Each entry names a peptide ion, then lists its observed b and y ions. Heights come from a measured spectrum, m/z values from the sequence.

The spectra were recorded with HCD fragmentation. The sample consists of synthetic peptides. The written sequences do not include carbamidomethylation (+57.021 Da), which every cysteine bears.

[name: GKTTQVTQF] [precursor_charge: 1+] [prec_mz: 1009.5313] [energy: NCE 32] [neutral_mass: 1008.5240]
mass=186.1237, ab=27, ion=b2;
mass=287.1714, ab=19, ion=b3;
mass=388.2191, ab=18, ion=b4;
mass=516.2776, ab=48, ion=b5;
mass=615.3461, ab=100, ion=b6;
mass=716.3937, ab=43, ion=b7;
mass=844.4523, ab=48, ion=b8

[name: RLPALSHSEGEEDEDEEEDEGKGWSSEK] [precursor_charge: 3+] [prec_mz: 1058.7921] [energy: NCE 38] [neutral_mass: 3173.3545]
mass=147.1128, ab=39, ion=y1;
mass=270.1924, ab=46, ion=b2;
mass=276.1554, ab=28, ion=y2;
mass=363.1874, ab=49, ion=y3;
mass=388.2323, ab=59, ion=b7 2+;
mass=431.7483, ab=53, ion=b8 2+;
mass=438.2823, ab=35, ion=b4;
mass=450.2195, ab=56, ion=y4;
mass=496.2696, ab=32, ion=b9 2+;
mass=524.7803, ab=29, ion=b10 2+;
mass=551.3664, ab=74, ion=b5;
mass=589.3016, ab=32, ion=b11 2+;
mass=636.2988, ab=30, ion=y5;
mass=638.3984, ab=100, ion=b6;
mass=693.3203, ab=70, ion=y6;
mass=711.3364, ab=55, ion=b13 2+;
mass=775.4573, ab=75, ion=b7;
mass=833.3712, ab=45, ion=b15 2+;
mass=878.4366, ab=41, ion=y8;
mass=1007.4792, ab=26, ion=y9;
mass=1122.5062, ab=24, ion=y10;
mass=1380.5914, ab=23, ion=y12

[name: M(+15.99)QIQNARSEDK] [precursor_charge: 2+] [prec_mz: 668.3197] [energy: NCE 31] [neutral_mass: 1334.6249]
mass=147.1128, ab=22, ion=y1;
mass=262.1397, ab=50, ion=y2;
mass=276.1013, ab=80, ion=b2;
mass=389.1853, ab=64, ion=b3;
mass=530.7727, ab=20, ion=y9 2+;
mass=819.3955, ab=47, ion=y7;
mass=947.4541, ab=100, ion=y8;
mass=1060.5382, ab=83, ion=y9

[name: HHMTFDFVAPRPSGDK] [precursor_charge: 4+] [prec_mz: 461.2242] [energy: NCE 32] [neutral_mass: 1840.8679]
mass=138.0662, ab=1, ion=b2 2+;
mass=147.1128, ab=14, ion=y1;
mass=203.5864, ab=2, ion=b3 2+;
mass=254.1103, ab=15, ion=b4 2+;
mass=262.1397, ab=3, ion=y2;
mass=275.1251, ab=57, ion=b2;
mass=319.1612, ab=1, ion=y3;
mass=327.6445, ab=2, ion=b5 2+;
mass=330.1772, ab=1, ion=y6 2+;
mass=378.7036, ab=54, ion=y7 2+;
mass=385.1580, ab=25, ion=b6 2+;
mass=406.1656, ab=14, ion=b3;
mass=414.2221, ab=100, ion=y8 2+;
mass=458.6922, ab=3, ion=b7 2+;
mass=463.7563, ab=49, ion=y9 2+;
mass=503.2460, ab=8, ion=y5;
mass=507.2133, ab=25, ion=b4;
mass=537.2905, ab=26, ion=y10 2+;
mass=592.2713, ab=1, ion=b10 2+;
mass=594.8040, ab=22, ion=y11 2+;
mass=654.2817, ab=4, ion=b5;
mass=659.3471, ab=4, ion=y6;
mass=668.3383, ab=4, ion=y12 2+;
mass=718.8483, ab=1, ion=b12 2+;
mass=718.8621, ab=1, ion=y13 2+;
mass=756.3999, ab=55, ion=y7;
mass=769.3086, ab=31, ion=b6;
mass=827.4370, ab=43, ion=y8;
mass=916.3770, ab=11, ion=b7;
mass=926.5054, ab=12, ion=y9;
mass=1073.5739, ab=2, ion=y10;
mass=1188.6007, ab=1, ion=y11